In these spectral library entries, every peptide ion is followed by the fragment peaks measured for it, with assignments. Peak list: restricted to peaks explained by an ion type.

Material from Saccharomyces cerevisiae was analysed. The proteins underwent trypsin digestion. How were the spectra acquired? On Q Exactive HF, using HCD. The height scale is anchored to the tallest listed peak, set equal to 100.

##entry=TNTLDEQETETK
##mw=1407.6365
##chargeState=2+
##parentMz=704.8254
m/z 101.071 intensidad 19 = imm. Q
m/z 102.055 intensidad 12 = imm. E
m/z 129.102 intensidad 54 = y1-H2O
m/z 130.086 intensidad 19 = y1-NH3
m/z 147.113 intensidad 37 = y1
m/z 188.103 intensidad 11 = a2
m/z 198.087 intensidad 13 = b2-H2O
m/z 199.072 intensidad 15 = b2-NH3
m/z 216.098 intensidad 100 = b2
m/z 248.161 intensidad 24 = y2
m/z 299.135 intensidad 34 = b3-H2O
m/z 317.145 intensidad 38 = b3
m/z 478.251 intensidad 21 = y4
m/z 607.293 intensidad 12 = y5
m/z 735.353 intensidad 11 = y6
m/z 864.394 intensidad 16 = y7
m/z 979.422 intensidad 46 = y8
m/z 1092.506 intensidad 19 = y9
m/z 1193.553 intensidad 19 = y10
//
Conf.: very strong

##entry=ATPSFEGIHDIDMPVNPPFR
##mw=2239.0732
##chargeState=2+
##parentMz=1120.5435
m/z 110.072 intensidad 14 = imm. H
m/z 120.081 intensidad 13 = imm. F
m/z 175.119 intensidad 13 = y1
m/z 461.204 intensidad 19 = internal PSFE
m/z 499.270 intensidad 14 = y4-NH3
m/z 516.295 intensidad 84 = y4
m/z 630.338 intensidad 20 = y5
m/z 631.314 intensidad 13 = internal PSFEGI
m/z 719.354 intensidad 22 = y12^2+
m/z 785.381 intensidad 17 = b8-H2O
m/z 804.404 intensidad 16 = y14^2+
m/z 826.459 intensidad 60 = y7
m/z 940.453 intensidad 16 = b9
m/z 957.500 intensidad 82 = y8
m/z 1025.496 intensidad 13 = y18-H2O^2+
m/z 1034.502 intensidad 100 = y18^2+
m/z 1055.487 intensidad 14 = b10
m/z 1072.524 intensidad 40 = y9
m/z 1111.541 intensidad 74 = prec-H2O^2+
m/z 1168.564 intensidad 13 = b11
m/z 1185.613 intensidad 40 = y10
m/z 1283.592 intensidad 22 = b12
m/z 1300.639 intensidad 53 = y11
m/z 1414.632 intensidad 16 = b13
m/z 1437.697 intensidad 82 = y12
m/z 1607.805 intensidad 27 = y14
m/z 1724.795 intensidad 14 = b16
//
Conf.: very strong

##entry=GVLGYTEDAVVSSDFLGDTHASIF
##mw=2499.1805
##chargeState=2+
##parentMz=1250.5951
m/z 110.072 intensidad 13 = imm. H
m/z 120.081 intensidad 27 = imm. F
m/z 129.103 intensidad 17 = a2
m/z 136.076 intensidad 26 = imm. Y
m/z 157.098 intensidad 12 = b2
m/z 201.124 intensidad 14 = internal SI
m/z 327.205 intensidad 19 = b4
m/z 574.298 intensidad 28 = y5
m/z 675.346 intensidad 30 = y6
m/z 702.344 intensidad 12 = b7-H2O
m/z 835.380 intensidad 12 = b8
m/z 847.394 intensidad 42 = y8
m/z 888.410 intensidad 25 = b9-H2O
m/z 906.428 intensidad 22 = b9
m/z 987.492 intensidad 24 = b10-H2O
m/z 1005.492 intensidad 30 = b10
m/z 1107.552 intensidad 22 = y10
m/z 1222.583 intensidad 19 = y11
m/z 1309.605 intensidad 26 = y12
m/z 1378.638 intensidad 15 = y13-H2O
m/z 1396.641 intensidad 100 = y13
m/z 1477.696 intensidad 16 = y14-H2O
m/z 1495.708 intensidad 91 = y14
m/z 1594.790 intensidad 29 = y15
m/z 1665.831 intensidad 18 = y16
m/z 1780.834 intensidad 22 = y17
m/z 1909.890 intensidad 14 = y18
m/z 2010.940 intensidad 15 = y19
//
Conf.: very strong

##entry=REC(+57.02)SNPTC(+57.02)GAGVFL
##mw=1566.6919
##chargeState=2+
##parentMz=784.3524
m/z 120.081 intensidad 100 = imm. F
m/z 132.102 intensidad 5 = y1
m/z 133.043 intensidad 6 = imm. C(cam)
m/z 171.113 intensidad 5 = internal PT-CO
m/z 199.108 intensidad 7 = internal PT
m/z 228.135 intensidad 7 = internal AGV
m/z 279.170 intensidad 62 = y2
m/z 285.155 intensidad 5 = internal GAGV
m/z 346.118 intensidad 5 = internal C(+57.02)GAG
m/z 423.183 intensidad 6 = b7^2+
m/z 494.188 intensidad 5 = b8-H2O^2+
m/z 531.710 intensidad 12 = b9^2+
m/z 544.219 intensidad 8 = internal PTC(+57.02)GAG
m/z 558.219 intensidad 6 = b10-H2O^2+
m/z 567.227 intensidad 12 = b10^2+
m/z 586.732 intensidad 5 = b11-H2O^2+
m/z 587.232 intensidad 5 = b11-NH3^2+
m/z 595.738 intensidad 13 = b11^2+
m/z 619.260 intensidad 6 = a5
m/z 647.258 intensidad 38 = b5
m/z 827.350 intensidad 5 = b7-H2O
m/z 845.356 intensidad 11 = b7
m/z 1005.384 intensidad 8 = b8
m/z 1062.411 intensidad 6 = b9
m/z 1133.451 intensidad 11 = b10
m/z 1190.467 intensidad 49 = b11
m/z 1261.541 intensidad 35 = a12
m/z 1289.538 intensidad 26 = b12
//
Conf.: very strong